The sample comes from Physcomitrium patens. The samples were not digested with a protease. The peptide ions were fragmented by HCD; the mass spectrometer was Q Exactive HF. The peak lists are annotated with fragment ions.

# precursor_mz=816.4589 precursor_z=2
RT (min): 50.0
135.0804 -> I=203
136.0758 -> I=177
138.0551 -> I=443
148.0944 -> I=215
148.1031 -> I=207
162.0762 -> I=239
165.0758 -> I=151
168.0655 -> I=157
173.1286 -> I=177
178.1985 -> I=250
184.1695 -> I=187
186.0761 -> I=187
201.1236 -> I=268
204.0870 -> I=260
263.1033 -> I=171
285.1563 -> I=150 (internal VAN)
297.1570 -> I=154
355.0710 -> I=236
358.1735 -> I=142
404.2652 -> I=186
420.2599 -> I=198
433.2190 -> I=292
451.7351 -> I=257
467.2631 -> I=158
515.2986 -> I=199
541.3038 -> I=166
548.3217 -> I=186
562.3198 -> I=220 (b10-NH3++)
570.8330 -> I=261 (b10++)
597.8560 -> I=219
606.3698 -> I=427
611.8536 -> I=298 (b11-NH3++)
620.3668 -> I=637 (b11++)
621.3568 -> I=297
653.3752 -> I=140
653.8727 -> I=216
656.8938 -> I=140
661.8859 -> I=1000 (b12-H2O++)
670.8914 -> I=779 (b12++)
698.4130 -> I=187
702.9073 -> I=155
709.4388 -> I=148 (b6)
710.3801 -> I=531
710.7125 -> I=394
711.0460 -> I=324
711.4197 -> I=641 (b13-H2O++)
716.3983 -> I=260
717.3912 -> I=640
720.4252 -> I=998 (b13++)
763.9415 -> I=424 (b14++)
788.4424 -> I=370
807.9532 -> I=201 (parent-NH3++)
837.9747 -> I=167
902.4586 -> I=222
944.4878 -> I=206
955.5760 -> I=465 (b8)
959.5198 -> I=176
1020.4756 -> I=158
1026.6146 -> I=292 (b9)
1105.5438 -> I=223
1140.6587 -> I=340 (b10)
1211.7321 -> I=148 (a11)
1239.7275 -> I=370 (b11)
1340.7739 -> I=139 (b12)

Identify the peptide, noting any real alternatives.
LPRVKDFVANVTVSS
Estimated confidence: secure, 99%

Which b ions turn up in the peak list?
b6, b8, b9, b10, b11, b12, b13 and b14.

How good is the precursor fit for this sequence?
m/z calculated: 816.4594. Resulting error: -0.6 ppm.

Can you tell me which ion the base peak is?
The peak at m/z 661.8859 is b12-H2O++: the first 12 residues (LPRVKDFVANVT), charge 2+ after loss of water.

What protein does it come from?
Serine aminopeptidase S33 domain-containing protein (LOC112296038, A9U2A2), residues 455 to 469.